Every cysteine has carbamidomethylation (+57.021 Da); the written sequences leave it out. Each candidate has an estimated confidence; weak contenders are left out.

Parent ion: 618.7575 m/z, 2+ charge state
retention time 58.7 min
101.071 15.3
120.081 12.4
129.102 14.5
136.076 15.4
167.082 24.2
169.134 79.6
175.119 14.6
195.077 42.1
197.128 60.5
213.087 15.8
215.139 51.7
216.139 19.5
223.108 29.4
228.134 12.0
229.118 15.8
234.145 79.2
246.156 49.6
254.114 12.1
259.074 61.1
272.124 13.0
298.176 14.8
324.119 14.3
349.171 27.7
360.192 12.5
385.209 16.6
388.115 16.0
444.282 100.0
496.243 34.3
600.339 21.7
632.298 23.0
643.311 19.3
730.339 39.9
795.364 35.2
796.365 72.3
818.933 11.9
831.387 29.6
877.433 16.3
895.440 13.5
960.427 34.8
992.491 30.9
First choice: EM[+15.9949]ETSFFDSK (almost certain, 99%)
Mods: oxidation on M2
Formula: C53H77N11O21S
Theoretical neutral mass: 1235.5016 Da
Precursor mass error: -0.9 ppm
Intensity explained: 31%
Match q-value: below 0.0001
Neutral mass: 1235.500 Da
Residues whose order the peaks leave open: E1-M2, S9-K10
Fragment annotation: y2 = 234.145, y3 = 349.171, y4 = 496.243, y5 = 643.311, y6 = 730.339, y7 = 831.387, y8 = 960.427, y1-H2O = 129.102, b2-CH4SO = 213.087, b2-H2O = 259.074, b3-H2O = 388.115, Imm-F = 120.081

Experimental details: Conditions of this sample: organism: Liquorilactobacillus hordei; strain: TMW 1.1822; material: whole culture cells; treatment: none (single culture); time: 10 hour; medium: water kefir medium. The protease here was trypsin. MS/MS on Q Exactive HF, fragmentation by HCD.